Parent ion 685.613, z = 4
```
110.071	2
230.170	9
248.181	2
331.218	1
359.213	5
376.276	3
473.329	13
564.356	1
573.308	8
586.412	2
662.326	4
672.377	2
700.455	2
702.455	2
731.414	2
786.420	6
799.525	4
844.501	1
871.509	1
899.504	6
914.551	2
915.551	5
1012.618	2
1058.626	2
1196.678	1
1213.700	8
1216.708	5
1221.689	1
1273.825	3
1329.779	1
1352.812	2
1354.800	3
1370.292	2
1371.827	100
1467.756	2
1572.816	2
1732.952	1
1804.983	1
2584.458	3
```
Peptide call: [TMT6plex]-ATLSELHC[Carbamidomethyl]DK[TMT6plex]LHVDPENFR
Match confidence: 60%
Other possibilities: anything else (prob. 40%)
Neutral mass: 2738.423 Da
Labelled peaks:
```
110.071	2 = imm H
230.170	9 = whole tag
248.181	2 = ?
331.218	1 = ?
359.213	5 = ?
376.276	3 = ?
473.329	13 = ?
564.356	1 = ?
573.308	8 = ?
586.412	2 = ?
662.326	4 = y5
672.377	2 = ?
700.455	2 = ?
702.455	2 = ?
731.414	2 = b5
786.420	6 = ?
799.525	4 = ?
844.501	1 = b6
871.509	1 = ?
899.504	6 = ?
914.551	2 = ?
915.551	5 = ?
1012.618	2 = ?
1058.626	2 = ?
1196.678	1 = ?
1213.700	8 = ?
1216.708	5 = ?
1221.689	1 = ?
1273.825	3 = ?
1329.779	1 = ?
1352.812	2 = ?
1354.800	3 = ?
1370.292	2 = ?
1371.827	100 = ?
1467.756	2 = ?
1572.816	2 = ?
1732.952	1 = ?
1804.983	1 = ?
2584.458	3 = ?
```

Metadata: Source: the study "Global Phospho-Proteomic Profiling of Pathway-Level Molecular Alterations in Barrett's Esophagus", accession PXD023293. Organism: Homo sapiens. Proteins were digested with trypsin. Which instrument? Q Exactive HF-X. Multiply charged fragments may be listed at their singly charged m/z, since the data were charge-deconvoluted.